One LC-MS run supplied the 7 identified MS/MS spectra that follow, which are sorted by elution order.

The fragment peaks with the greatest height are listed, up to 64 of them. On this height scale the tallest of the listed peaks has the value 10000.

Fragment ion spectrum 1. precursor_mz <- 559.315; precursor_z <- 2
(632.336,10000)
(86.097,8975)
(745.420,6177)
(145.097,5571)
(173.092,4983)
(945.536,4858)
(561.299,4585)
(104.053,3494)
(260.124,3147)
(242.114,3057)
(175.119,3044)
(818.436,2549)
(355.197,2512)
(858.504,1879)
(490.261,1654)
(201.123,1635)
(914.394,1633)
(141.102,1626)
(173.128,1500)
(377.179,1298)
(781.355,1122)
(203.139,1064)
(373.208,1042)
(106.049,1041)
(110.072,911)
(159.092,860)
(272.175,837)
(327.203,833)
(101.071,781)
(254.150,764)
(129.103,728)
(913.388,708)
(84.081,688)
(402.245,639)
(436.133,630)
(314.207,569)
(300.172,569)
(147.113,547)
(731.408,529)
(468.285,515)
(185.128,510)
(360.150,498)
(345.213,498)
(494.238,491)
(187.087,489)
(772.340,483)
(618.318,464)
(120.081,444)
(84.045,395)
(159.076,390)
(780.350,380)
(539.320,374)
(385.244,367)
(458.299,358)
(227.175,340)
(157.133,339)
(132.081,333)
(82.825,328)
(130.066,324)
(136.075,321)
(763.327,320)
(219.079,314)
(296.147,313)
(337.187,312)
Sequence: TASLLAAISDR
ID confidence: 0.99
Precursor neutral mass: 1116.615 Da
Ions assigned: {"y1": 175.119, "y3": 377.179, "y4": 490.261, "y5": 561.299, "y6": 632.336, "y7": 745.420, "y8": 858.504, "y9": 945.536, "b2": 173.092, "b3": 260.124, "b4": 373.208, "y3-NH3": 360.150, "b3-H2O": 242.114, "b4-H2O": 355.197, "b5-H2O": 468.285, "b6-H2O": 539.320, "a2": 145.097, "a4": 345.213, "int(LA-CO)": 157.133, "int(AS)": 159.076, "int(SL-CO)": 173.128, "int(LA)": 185.128, "int(SL)": 201.123, "int(LL)": 227.175, "int(SLL)": 314.207, "int(ASLL)": 385.244, "L/I immonium": 86.097}

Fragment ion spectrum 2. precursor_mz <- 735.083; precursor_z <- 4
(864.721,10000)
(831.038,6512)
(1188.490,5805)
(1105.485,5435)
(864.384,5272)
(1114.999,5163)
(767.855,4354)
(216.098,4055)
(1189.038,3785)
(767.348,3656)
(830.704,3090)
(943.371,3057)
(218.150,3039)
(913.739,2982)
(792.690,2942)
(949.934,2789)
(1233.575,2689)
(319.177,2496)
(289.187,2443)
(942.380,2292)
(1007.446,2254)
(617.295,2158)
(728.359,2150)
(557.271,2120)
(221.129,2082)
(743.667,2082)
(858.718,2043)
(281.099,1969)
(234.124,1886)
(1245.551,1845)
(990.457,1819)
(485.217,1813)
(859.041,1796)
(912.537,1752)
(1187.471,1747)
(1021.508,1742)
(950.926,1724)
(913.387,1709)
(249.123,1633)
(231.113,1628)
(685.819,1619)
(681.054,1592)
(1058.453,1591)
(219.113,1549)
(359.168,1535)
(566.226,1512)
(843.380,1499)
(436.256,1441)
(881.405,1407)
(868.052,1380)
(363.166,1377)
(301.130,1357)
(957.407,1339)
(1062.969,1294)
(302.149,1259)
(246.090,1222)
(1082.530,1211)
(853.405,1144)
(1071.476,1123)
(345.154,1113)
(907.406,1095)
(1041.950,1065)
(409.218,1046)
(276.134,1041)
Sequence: AGAFTNFSQDHLDYHKDFDEYFAAK
ID confidence: 0.99
Precursor neutral mass: 2936.303 Da
Ions assigned: {"y2": 218.150, "y3": 289.187, "y4": 436.256, "y6": 728.359, "y7": 843.380, "y8": 990.457, "y9": 1105.485, "y10": 1233.575, "y10++": 617.295, "y11++": 685.819, "y12++": 767.348, "y14++": 881.405, "y15++": 949.934, "y16++": 1007.446, "y17++": 1071.476, "y18++": 1114.999, "y18+++": 743.667, "y19+++": 792.690, "y20++": 1245.551, "y20+++": 830.704, "y21+++": 864.384, "b23+++": 907.406, "y17-NH3++": 1062.969, "int(GAF)": 276.134, "int(FTN-H2O)": 345.154, "int(FTN)": 363.166, "y12++ isotope": 767.855, "y20+++ isotope": 831.038, "y21+++ isotope": 864.721}

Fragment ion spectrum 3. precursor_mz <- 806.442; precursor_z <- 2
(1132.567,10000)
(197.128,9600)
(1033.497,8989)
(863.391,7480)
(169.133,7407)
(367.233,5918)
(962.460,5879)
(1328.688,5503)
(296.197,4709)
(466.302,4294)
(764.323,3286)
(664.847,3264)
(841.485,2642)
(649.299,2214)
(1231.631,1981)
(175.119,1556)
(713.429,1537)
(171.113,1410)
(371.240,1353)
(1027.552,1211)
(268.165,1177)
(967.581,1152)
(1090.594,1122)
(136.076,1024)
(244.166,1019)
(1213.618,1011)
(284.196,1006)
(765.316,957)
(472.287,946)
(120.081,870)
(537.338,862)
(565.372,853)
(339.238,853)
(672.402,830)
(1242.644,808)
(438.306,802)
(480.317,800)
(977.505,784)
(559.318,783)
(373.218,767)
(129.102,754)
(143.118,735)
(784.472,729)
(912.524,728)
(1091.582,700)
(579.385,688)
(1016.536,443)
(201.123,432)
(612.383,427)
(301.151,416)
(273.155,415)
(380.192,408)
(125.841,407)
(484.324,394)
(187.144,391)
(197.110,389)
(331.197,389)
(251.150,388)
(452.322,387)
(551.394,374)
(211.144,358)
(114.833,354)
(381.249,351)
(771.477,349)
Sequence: LGIPVVAVVDTNCSPK
ID confidence: 0.90
Precursor neutral mass: 1610.869 Da
Ions assigned: {"y2": 244.166, "y3": 331.197, "y6": 649.299, "y7": 764.323, "y8": 863.391, "y9": 962.460, "y10": 1033.497, "y11": 1132.567, "y12": 1231.631, "y13": 1328.688, "y13++": 664.847, "b2": 171.113, "b3": 284.196, "b4": 381.249, "b5": 480.317, "b6": 579.385, "y1-H2O": 129.102, "y12-H2O": 1213.618, "a2": 143.118, "a5": 452.322, "a6": 551.394, "int(PV-CO)": 169.133, "int(PV)": 197.128, "int(IP)": 211.144, "int(GIP)": 268.165, "int(PVV)": 296.197, "int(GIPV)": 367.233, "int(PVVAV)": 466.302, "int(PVVAVV)": 565.372}
Further peaks fit a co-eluting peptide: GAPESAHLTLLLGEDAGATQLPVR/3 at m/z 806.10, with y1 175.119, y3 371.240, y4 484.324, y5 612.383, y6 713.429, y7 784.472, y8 841.485, y9 912.524, b10 977.505, y10 1027.552, b11 1090.594

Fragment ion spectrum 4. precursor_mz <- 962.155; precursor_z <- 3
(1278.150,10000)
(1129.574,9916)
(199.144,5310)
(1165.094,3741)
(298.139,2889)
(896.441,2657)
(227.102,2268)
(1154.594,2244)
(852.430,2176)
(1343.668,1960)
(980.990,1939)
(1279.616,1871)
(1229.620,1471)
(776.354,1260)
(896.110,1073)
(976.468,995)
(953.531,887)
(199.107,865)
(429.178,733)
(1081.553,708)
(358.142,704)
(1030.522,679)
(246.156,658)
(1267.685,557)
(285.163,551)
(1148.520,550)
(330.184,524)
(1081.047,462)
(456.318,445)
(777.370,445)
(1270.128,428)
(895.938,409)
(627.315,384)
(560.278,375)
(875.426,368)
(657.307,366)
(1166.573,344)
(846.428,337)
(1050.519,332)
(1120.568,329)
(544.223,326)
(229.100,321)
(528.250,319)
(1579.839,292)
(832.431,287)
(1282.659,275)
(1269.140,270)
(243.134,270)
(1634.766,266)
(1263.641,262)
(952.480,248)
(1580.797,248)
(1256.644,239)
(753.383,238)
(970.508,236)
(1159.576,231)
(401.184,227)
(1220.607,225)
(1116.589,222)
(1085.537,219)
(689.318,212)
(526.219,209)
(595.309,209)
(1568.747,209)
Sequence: VVMPEAPTVGIRPLFEGDTVSENAEAR
ID confidence: 0.99
Precursor neutral mass: 2883.443 Da
Ions assigned: {"y2": 246.156, "y5": 560.278, "y6": 689.318, "y7": 776.354, "y8": 875.426, "y9": 976.468, "y11": 1148.520, "y15": 1634.766, "y16++": 895.938, "y17++": 952.480, "y18++": 980.990, "y19++": 1030.522, "y20++": 1081.047, "y21++": 1129.574, "y22++": 1165.094, "y23++": 1229.620, "y24++": 1278.150, "y24+++": 852.430, "y25++": 1343.668, "y25+++": 896.110, "b2": 199.144, "b3": 330.184, "b6": 627.315, "y21-H2O++": 1120.568, "y23-H2O++": 1220.607, "y24-H2O++": 1269.140, "int(PT)": 199.107, "int(PE)": 227.102, "int(MP)": 229.100, "int(PEA)": 298.139, "int(MPE)": 358.142, "int(MPEA)": 429.178, "int(PEAPTV)": 595.309, "y25+++ isotope": 896.441, "y20++ isotope": 1081.553}

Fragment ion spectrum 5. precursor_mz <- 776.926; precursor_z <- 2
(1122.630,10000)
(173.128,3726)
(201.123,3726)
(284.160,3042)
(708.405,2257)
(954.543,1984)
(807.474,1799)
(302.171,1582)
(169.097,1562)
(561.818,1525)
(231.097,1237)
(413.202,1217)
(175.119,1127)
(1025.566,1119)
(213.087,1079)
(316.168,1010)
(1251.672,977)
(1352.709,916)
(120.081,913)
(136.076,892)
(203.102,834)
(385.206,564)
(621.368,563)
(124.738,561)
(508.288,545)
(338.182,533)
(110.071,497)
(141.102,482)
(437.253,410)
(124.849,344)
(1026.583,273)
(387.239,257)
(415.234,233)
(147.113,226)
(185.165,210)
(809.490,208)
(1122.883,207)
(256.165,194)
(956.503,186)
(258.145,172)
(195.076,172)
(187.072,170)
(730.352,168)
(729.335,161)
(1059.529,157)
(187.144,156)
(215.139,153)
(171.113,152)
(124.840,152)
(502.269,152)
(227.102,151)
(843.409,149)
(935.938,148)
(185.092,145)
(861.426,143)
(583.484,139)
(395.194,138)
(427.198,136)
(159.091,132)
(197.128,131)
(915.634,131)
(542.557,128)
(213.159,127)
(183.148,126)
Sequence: SLTEPAFVSLAVYR
ID confidence: 0.90
Precursor neutral mass: 1551.837 Da
Ions assigned: {"y1": 175.119, "y2": 338.182, "y3": 437.253, "y4": 508.288, "y5": 621.368, "y6": 708.405, "y7": 807.474, "y8": 954.543, "y9": 1025.566, "y10": 1122.630, "y10++": 561.818, "y11": 1251.672, "y12": 1352.709, "b2": 201.123, "b3": 302.171, "b3-H2O": 284.160, "b4-H2O": 413.202, "a2": 173.128, "int(PA-CO)": 141.102, "int(PA)": 169.097, "int(AV)": 171.113, "int(LT-CO)": 187.144, "int(LT-H2O)": 197.128, "int(TE-CO)": 203.102, "int(TE-H2O)": 213.087, "int(LT)": 215.139, "int(EP)": 227.102, "int(TE)": 231.097, "int(PAF)": 316.168, "int(PAFV)": 415.234, "int(PAFVS)": 502.269, "F immonium": 120.081, "Y immonium": 136.076}

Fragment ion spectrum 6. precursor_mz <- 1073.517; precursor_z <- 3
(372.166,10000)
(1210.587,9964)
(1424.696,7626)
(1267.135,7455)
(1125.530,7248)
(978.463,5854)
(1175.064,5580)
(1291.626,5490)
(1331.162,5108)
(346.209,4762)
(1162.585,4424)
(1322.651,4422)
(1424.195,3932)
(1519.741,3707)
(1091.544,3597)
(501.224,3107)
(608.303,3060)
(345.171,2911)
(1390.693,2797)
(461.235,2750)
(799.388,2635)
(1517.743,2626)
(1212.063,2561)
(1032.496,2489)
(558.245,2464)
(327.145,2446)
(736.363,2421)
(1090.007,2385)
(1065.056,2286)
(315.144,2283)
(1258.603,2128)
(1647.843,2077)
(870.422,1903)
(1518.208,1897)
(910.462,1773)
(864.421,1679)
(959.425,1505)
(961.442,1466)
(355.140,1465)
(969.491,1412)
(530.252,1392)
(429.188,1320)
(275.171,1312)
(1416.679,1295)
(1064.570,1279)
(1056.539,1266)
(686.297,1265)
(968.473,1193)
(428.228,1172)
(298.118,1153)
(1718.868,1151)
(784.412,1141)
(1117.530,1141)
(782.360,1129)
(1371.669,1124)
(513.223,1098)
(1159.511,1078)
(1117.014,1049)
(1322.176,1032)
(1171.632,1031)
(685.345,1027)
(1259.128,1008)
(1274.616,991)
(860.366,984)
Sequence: GQWWQLAVADEDTAKEVEALNQQFDAQK
ID confidence: 0.99
Precursor neutral mass: 3217.529 Da
Ions assigned: {"y2": 275.171, "y3": 346.209, "y4": 461.235, "y5": 608.303, "y6": 736.363, "y7": 864.421, "y8": 978.463, "y9": 1091.544, "y10": 1162.585, "y11": 1291.626, "y12": 1390.693, "y13": 1519.741, "y14": 1647.843, "y15": 1718.868, "y16++": 910.462, "y18++": 1032.496, "y19++": 1090.007, "y20++": 1125.530, "y21++": 1175.064, "y22++": 1210.587, "y23++": 1267.135, "y24++": 1331.162, "y25++": 1424.195, "b3": 372.166, "b4": 558.245, "b5": 686.297, "b6": 799.388, "b7": 870.422, "b8": 969.491, "y8-NH3": 961.442, "y20-NH3++": 1117.014, "y23-NH3++": 1258.603, "y24-NH3++": 1322.651, "b3-NH3": 355.140, "b6-NH3": 782.360, "a4": 530.252, "int(QW)": 315.144, "int(WQL)": 428.228, "int(QWW)": 501.224, "y25++ isotope": 1424.696}

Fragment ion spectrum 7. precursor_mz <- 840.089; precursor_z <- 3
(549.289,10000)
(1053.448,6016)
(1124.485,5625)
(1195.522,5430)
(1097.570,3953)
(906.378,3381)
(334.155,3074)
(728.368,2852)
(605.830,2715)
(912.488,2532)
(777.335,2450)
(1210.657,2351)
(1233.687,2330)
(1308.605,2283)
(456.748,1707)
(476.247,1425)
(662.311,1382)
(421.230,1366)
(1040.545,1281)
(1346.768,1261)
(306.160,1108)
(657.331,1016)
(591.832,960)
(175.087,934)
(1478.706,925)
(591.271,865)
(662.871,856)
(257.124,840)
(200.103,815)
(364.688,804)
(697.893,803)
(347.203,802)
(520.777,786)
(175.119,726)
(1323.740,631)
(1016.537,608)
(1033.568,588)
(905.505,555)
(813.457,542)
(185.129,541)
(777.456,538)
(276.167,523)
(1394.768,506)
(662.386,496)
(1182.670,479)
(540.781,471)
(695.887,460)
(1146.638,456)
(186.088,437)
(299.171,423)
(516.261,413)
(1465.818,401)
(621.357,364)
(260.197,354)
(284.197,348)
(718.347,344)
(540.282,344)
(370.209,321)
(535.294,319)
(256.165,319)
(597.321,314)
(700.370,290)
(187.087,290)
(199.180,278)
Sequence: RGEASGVAIAQGLLAAFEDADEATR
ID confidence: 0.99
Precursor neutral mass: 2517.245 Da
Ions assigned: {"y1": 175.119, "y2": 276.167, "y3": 347.203, "y4": 476.247, "y5": 591.271, "y6": 662.311, "y7": 777.335, "y8": 906.378, "y9": 1053.448, "y10": 1124.485, "y11": 1195.522, "y12": 1308.605, "y14": 1478.706, "b7": 657.331, "b8": 728.368, "b8++": 364.688, "b9++": 421.230, "b10": 912.488, "b10++": 456.748, "b11": 1040.545, "b11++": 520.777, "b12": 1097.570, "b12++": 549.289, "b13": 1210.657, "b13++": 605.830, "b14": 1323.740, "b15": 1394.768, "b15++": 697.893, "b16": 1465.818, "b12-H2O++": 540.282, "b12-NH3++": 540.781, "b13-NH3++": 597.321, "a8": 700.370, "int(AI)": 185.129, "int(QG)": 186.088, "int(AQ)": 200.103, "int(AIA)": 256.165, "int(AQG)": 257.124, "int(VAI)": 284.197, "int(QGL)": 299.171, "int(IAQG)": 370.209}
Further peaks fit a co-eluting peptide: FWISLQQGVDFVLK/2 at m/z 840.46, with y2 260.197, b2 334.155, y5 621.357, y8 905.505, y9 1033.568, y11 1233.687, y12 1346.768

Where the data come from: The sample analysed here came from Paracoccus denitrificans SD1. The study asks which enzymes let Paracoccus denitrificans grow on the PET monomer ethylene glycol. Label-free whole-cell proteomics compared cells grown on ethylene glycol with cells grown on glyoxylate, and also profiled laboratory-evolved strains grown on ethylene glycol. Cell pellets lysed in detergent with heat and sonication, reduced (TCEP), alkylated (iodoacetamide), SP3 cleanup and tryptic digest, C18 desalting; nanoLC C18 reversed-phase, Orbitrap, data-independent acquisition. The sample: material: cells. Enzyme: trypsin. Peptides were fragmented with HCD and the spectra were recorded on Orbitrap Exploris 480.